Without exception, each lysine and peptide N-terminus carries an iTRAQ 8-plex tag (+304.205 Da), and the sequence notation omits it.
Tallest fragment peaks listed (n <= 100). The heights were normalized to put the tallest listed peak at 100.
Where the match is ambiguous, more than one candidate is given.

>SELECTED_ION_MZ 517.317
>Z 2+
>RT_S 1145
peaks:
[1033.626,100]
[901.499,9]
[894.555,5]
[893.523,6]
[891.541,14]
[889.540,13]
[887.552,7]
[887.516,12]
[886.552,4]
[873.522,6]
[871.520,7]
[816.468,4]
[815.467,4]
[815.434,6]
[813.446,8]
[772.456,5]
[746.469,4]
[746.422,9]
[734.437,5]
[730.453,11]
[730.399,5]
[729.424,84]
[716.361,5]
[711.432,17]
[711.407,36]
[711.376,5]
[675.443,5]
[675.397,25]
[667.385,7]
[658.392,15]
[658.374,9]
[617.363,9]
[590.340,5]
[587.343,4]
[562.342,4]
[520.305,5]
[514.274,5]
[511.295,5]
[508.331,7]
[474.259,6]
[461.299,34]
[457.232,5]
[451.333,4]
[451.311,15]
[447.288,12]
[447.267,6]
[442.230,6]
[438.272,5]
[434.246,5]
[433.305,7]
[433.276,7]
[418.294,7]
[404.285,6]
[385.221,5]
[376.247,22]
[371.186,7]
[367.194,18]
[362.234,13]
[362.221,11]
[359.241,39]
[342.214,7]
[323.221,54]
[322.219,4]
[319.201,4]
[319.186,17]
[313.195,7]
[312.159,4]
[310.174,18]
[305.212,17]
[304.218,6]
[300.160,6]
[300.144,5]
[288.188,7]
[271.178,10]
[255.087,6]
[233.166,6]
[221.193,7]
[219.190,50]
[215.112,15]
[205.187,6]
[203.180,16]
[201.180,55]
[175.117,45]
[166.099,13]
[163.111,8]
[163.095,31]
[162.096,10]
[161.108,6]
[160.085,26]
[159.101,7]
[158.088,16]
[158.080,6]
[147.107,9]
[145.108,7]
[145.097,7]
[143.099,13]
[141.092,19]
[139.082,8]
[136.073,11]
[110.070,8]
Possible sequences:
#1 AALDALR 99%
Elemental formula: C38[13C]7H80N13[15N]O13; Calculated mass: 1032.6234 Da; Share of listed intensity explained: 25%; Protein: Indolepyruvate oxidoreductase subunit IorA (TEU_04855, A0A097QTB9); Position in protein: 394-400; Observed mass: 1032.619 Da; Order taken from the database: none
Peak labels:
- 1033.626: precursor
- 175.117: y1
- 359.241: y3
- 675.397: b4
- 376.247: b1
- 305.212: whole tag
- 158.088: y1-NH3
- 658.392: y6
- 447.288: b2
- 271.178: y2-NH3
- 746.422: b5
- 342.214: y3-NH3
- 474.259: y4
- 457.232: y4-NH3
- 587.343: y5

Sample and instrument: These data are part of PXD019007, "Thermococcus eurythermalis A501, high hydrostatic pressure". The specimen is from Thermococcus eurythermalis. The sample: strain: A501; material: cells; medium: Thermococcales rich medium; genome: CP008887-CP008888. Enzymatic digestion was performed using trypsin. Acquired on TripleTOF 5600.